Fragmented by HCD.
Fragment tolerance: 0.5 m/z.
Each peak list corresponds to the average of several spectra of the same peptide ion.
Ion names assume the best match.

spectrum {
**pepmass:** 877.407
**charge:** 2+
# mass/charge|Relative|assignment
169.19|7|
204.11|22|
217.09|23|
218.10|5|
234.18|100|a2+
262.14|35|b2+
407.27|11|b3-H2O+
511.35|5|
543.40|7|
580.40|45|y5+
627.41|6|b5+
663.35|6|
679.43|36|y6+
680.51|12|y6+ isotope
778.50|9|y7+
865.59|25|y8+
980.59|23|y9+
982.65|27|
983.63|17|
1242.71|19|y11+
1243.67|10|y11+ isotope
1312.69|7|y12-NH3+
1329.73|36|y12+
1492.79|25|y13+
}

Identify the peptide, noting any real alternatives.
NFYSDFDSVVGNVYK
Match probability: 0.99
Could also be: none

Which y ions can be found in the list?
y5, y6, y7, y8, y9, y11, y12 and y13.

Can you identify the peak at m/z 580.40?
Peak m/z 580.40 -> y5+: the last 5 residues (GNVYK), charge 1+.

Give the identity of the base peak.
Ion a2+ is the peak at m/z 234.18: the first 2 residues (NF), charge 1+, minus CO.

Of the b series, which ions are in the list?
b2 and b5.